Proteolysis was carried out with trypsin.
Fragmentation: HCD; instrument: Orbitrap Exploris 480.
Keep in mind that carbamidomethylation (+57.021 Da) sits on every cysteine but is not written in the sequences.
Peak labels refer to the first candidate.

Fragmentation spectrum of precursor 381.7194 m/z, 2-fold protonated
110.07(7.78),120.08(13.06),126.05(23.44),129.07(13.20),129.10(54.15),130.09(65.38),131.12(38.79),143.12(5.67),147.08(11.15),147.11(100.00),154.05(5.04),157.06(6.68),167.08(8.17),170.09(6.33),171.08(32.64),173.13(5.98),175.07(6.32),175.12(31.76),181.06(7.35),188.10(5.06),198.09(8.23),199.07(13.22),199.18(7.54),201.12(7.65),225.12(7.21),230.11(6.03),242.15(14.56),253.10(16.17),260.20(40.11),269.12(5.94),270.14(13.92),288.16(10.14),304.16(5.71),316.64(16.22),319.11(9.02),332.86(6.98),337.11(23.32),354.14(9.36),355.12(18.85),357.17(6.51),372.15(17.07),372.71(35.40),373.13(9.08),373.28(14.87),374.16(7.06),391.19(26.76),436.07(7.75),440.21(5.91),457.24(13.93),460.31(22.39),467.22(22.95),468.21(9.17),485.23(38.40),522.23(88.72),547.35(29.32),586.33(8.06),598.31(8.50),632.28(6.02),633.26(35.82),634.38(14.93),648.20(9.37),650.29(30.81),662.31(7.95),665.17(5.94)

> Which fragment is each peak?
y1 +K (147.11), y2 +I (260.20), y3 +L (373.28), y4 +S (460.31), y5 +S (547.35), y6 +S (634.38), y1-H2O (129.10), y1-NH3 (130.09), b2-H2O (198.09), b2-NH3 (199.07), b4-H2O (372.15), b4-NH3 (373.13), b5-H2O (485.23), b6-H2O (598.31), a2 (188.10), p-H2O++ (372.71), internal SSL-H2O (270.14), internal SSL (288.16)

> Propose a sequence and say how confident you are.
#1 QSSSLIK - almost certain

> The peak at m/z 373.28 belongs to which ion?
The peak at m/z 373.28 is assigned to y3, which represents the last 3 residues (LIK), charge 1+.